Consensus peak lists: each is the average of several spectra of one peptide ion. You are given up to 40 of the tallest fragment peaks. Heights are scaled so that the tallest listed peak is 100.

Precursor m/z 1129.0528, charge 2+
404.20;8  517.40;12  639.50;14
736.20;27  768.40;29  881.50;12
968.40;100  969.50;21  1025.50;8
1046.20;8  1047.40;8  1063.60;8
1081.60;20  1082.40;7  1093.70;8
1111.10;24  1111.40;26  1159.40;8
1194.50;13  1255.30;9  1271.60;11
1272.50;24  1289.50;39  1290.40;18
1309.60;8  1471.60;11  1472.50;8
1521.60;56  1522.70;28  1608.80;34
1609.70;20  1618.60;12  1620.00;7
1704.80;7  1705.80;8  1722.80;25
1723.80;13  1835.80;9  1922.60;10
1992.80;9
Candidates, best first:
1. LEHTSEAEALDSHTAIYELK - 90%
Mods: none
Molecular formula: C98H153N25O36
Protein: UDP-glucose:glycoprotein glucosyltransferase (gpt1, Q09140)
Residues: 1001-1020
Protein's organism: Schizosaccharomyces pombe
Annotation: y6+ at 736.20; y11+ at 1289.50; b7+ at 768.40; b9+ at 968.40; b10+ at 1081.60; b14+ at 1521.60; y10-NH3+ at 1159.40; y11-H2O+ at 1271.60; y11-NH3+ at 1272.50; y13-H2O+ at 1471.60; b10-H2O+ or y19-H2O++ at 1063.60; b9+ isotope at 969.50; b10+ isotope at 1082.40; y11+ isotope at 1290.40; y13-H2O+ isotope at 1472.50; b14+ isotope at 1522.70

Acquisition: In terms of species, the sample is from Schizosaccharomyces pombe. Fragmentation by CID. MS2 resolution: low (0.5 m/z tolerance).